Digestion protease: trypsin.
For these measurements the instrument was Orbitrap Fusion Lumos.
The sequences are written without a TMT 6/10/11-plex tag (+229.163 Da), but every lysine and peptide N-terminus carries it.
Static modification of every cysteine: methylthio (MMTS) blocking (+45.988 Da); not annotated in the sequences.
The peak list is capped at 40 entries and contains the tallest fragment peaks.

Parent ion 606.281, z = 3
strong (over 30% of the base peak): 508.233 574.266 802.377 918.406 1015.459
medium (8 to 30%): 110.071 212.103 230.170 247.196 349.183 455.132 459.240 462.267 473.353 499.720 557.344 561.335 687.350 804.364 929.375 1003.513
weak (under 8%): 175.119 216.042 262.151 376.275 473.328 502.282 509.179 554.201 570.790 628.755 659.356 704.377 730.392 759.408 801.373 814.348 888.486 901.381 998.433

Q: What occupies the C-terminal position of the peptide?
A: That is arginine (R).

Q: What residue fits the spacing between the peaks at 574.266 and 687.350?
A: Gap 113.084: leucine or isoleucine (L/I), residue mass 113.084.

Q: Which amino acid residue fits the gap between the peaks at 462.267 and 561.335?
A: That is a gap of 99.068, so it matches valine (V) (residue mass 99.068).

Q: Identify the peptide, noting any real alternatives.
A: GGDDLDPNY[Phospho]VLSSR
Reliability: 0.99

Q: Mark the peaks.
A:
802.38 → b6+
574.27 → b4+
508.23 → y8++
918.41 → y7+
1015.46 → y8+
804.36 → y6+
230.17 → tag ion
561.34 → y5+
462.27 → y4+
687.35 → b5+
349.18 → y3+
459.24 → b3+
455.13 → PNY[Phospho] internal
212.10 → PN internal
499.72 → y8-NH3++
175.12 → y1+
262.15 → y2+
216.04 → imm Y(ph)
901.38 → y7-NH3+
554.20 → PNY[Phospho]V internal
998.43 → y8-NH3+
659.36 → a5+

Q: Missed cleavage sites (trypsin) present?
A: Missed sites: 0.